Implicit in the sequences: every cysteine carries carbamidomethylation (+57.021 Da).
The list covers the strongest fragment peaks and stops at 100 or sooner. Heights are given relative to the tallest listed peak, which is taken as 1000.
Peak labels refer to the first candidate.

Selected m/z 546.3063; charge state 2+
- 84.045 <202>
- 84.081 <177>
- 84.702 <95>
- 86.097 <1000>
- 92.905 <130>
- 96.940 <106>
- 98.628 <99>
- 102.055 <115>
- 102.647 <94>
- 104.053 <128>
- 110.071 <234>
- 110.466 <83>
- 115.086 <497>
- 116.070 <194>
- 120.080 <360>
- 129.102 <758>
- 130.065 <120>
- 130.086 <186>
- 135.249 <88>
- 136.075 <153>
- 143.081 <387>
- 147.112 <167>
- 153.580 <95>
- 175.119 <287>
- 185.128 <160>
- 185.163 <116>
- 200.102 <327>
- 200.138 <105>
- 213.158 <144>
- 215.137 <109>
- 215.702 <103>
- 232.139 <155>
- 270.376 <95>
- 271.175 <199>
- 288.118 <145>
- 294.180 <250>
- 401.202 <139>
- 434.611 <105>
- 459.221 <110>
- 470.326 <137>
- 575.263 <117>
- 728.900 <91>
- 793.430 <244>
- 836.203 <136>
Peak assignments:
  84.045 Imm-E-H2O
  84.081 Imm-K-NH3
  86.097 Imm-L/I
  102.055 Imm-E
  115.086 a2+
  120.080 Imm-F
  129.102 y1-H2O+
  130.086 y1-NH3+
  143.081 b2+
  147.112 y1+
  200.102 b3+
  288.118 int. SEA
  294.180 y2+
  401.202 int. SEAL
Best hit: AAGVSEALVFK
Match confidence: near certain, 99%
PTMs: none
Elemental formula: C50H82N12O15
Explained intensity: 54%
Bonds covered: 4 of 10
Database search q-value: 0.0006
Protein: Putative Transcriptional regulator acrR (NITMOv2_0596, A0A0K2G8V6)
Organism: Nitrospira moscoviensis
Observed mass: 1090.598 Da

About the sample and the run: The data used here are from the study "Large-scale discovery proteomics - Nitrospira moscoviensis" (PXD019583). Biological source: Nitrospira moscoviensis. Digestion enzyme: trypsin. Instrument for these spectra: Q Exactive.